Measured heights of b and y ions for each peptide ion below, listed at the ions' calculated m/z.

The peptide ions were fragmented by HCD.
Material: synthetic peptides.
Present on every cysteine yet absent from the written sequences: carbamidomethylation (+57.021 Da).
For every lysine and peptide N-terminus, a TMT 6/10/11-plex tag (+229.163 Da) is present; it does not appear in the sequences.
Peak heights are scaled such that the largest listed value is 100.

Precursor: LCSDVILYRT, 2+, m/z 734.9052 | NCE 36
276.167 6 [y2]
343.254 25 [b1]
439.230 7 [y3]
503.285 12 [b2]
552.314 7 [y4]
590.317 4 [b3]
665.398 7 [y5]
675.376 20 [b9(2+)]
705.344 100 [b4]
764.466 59 [y6]
804.412 82 [b5]
879.493 4 [y7]
917.496 71 [b6]
966.525 11 [y8]
1030.580 32 [b7]
1126.556 31 [y9]
1193.644 8 [b8]

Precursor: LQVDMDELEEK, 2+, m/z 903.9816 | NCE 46
343.254 100 [b1]
376.276 35 [y1]
471.313 81 [b2]
505.318 19 [y2]
570.381 11 [b3]
634.361 9 [y3]
685.408 48 [b4]
747.445 5 [y4]
816.449 4 [b5]
876.488 4 [y5]
931.476 24 [b6]
1060.518 7 [b7]

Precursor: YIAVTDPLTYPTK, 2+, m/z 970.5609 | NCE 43
376.276 41 [y1]
393.234 100 [b1]
477.323 12 [y2]
506.318 64 [b2]
574.376 81 [y3]
577.355 77 [b3]
676.423 25 [b4]
737.440 18 [y4]
777.471 9 [b5]
838.487 6 [y5]
892.498 36 [b6]
951.571 2 [y6]
1048.624 9 [y7]
1102.635 2 [b8]

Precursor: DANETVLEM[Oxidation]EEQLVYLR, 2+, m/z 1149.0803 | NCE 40
175.119 54 [y1]
288.203 11 [y2]
345.197 100 [b1]
416.234 37 [b2]
451.266 19 [y3]
530.277 44 [b3]
550.335 13 [y4]
659.320 59 [b4]
663.419 8 [y5]
760.367 65 [b5]
791.477 25 [y6]
859.436 63 [b6]
920.520 22 [y7]
972.520 36 [b7]
1049.563 12 [y8]
1101.562 28 [b8]

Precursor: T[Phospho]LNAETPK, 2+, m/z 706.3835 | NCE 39
376.276 20 [y1]
411.184 15 [b1]
473.328 100 [y2]
524.268 1 [b2]
574.376 22 [y3]
638.311 4 [b3]
703.419 10 [y4]
709.348 1 [b4]
774.456 10 [y5]
838.391 2 [b5]
888.499 9 [y6]
1001.583 7 [y7]

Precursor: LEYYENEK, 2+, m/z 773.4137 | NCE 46
343.254 65 [b1]
376.276 27 [y1]
472.297 100 [b2]
505.318 12 [y2]
619.361 10 [y3]
635.360 32 [b3]
748.404 5 [y4]
798.424 10 [b4]
911.467 3 [y5]
927.466 3 [b5]
1041.509 2 [b6]

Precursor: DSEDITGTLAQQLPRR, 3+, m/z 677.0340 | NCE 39
175.119 57 [y1]
214.640 11 [y3(2+)]
271.182 5 [y4(2+)]
335.211 5 [y5(2+)]
345.197 19 [b1]
399.241 5 [y6(2+)]
428.273 16 [y3]
432.229 8 [b2]
434.759 11 [y7(2+)]
491.301 8 [y8(2+)]
541.357 5 [y4]
541.825 3 [y9(2+)]
561.272 14 [b3]
570.336 5 [y10(2+)]
620.860 8 [y11(2+)]
669.415 8 [y5]
676.299 100 [b4]
734.915 5 [y13(2+)]
789.383 30 [b5]
797.474 5 [y6]
842.952 14 [y15(2+)]
868.511 5 [y7]
890.430 8 [b6]
927.992 11 [b15(2+)]
947.452 11 [b7]
1048.500 11 [b8]
1232.621 3 [b10]

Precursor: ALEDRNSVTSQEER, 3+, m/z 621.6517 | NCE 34
175.119 100 [y1]
301.207 15 [b1]
304.162 46 [y2]
407.735 31 [b5(2+)]
414.291 15 [b2]
464.756 8 [b6(2+)]
508.272 8 [b7(2+)]
543.334 54 [b3]
557.806 15 [b8(2+)]
603.297 100 [y10(2+)]
608.330 23 [b9(2+)]
648.295 15 [y5]
651.846 15 [b10(2+)]
658.361 38 [b4]
660.811 85 [y11(2+)]
715.875 23 [b11(2+)]
749.342 38 [y6]
780.397 46 [b12(2+)]
781.874 8 [y13(2+)]
844.918 46 [b13(2+)]
848.411 8 [y7]
1049.486 8 [y9]

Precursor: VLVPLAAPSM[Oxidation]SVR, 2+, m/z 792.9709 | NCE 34
175.119 9 [y1]
274.187 3 [y2]
329.239 56 [b1]
361.219 3 [y3]
442.323 90 [b2]
541.391 100 [b3]
692.340 3 [y6]
751.528 5 [b5]
763.377 2 [y7]
822.565 7 [b6]
834.414 2 [y8]
893.602 10 [b7]
1044.551 27 [y10]
1143.619 4 [y11]
1256.703 5 [y12]

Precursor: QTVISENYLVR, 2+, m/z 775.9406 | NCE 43
175.119 100 [y1]
274.187 15 [y2]
358.229 76 [b1]
387.271 11 [y3]
459.276 66 [b2]
550.335 11 [y4]
558.345 76 [b3]
664.378 21 [y5]
671.429 40 [b4]
758.461 19 [b5]
793.420 5 [y6]
880.452 9 [y7]
887.504 21 [b6]
993.536 7 [y8]
1001.547 21 [b7]
1092.605 6 [y9]
1193.652 6 [y10]

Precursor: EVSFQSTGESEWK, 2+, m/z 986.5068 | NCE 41
359.213 100 [b1]
376.276 35 [y1]
458.281 40 [b2]
545.313 46 [b3]
562.355 28 [y2]
691.398 8 [y3]
692.382 17 [b4]
778.430 10 [y4]
820.440 17 [b5]
907.472 8 [y5]
964.494 7 [y6]
1008.520 2 [b7]
1065.541 6 [y7]
1152.573 4 [y8]
1194.584 3 [b9]
1281.616 2 [b10]

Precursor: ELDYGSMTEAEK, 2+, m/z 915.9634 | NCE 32
359.213 47 [b1]
376.276 66 [y1]
472.297 23 [b2]
505.318 20 [y2]
576.355 28 [y3]
587.324 100 [b3]
705.398 14 [y4]
750.387 18 [b4]
806.446 20 [y5]
807.409 12 [b5]
894.441 16 [b6]
937.486 10 [y6]
1024.518 10 [y7]
1025.481 13 [b7]
1081.540 31 [y8]
1126.529 7 [b8]
1244.603 50 [y9]
1255.571 18 [b9]
1326.609 11 [b10]
1359.630 17 [y10]
1455.651 21 [b11]
1472.714 17 [y11]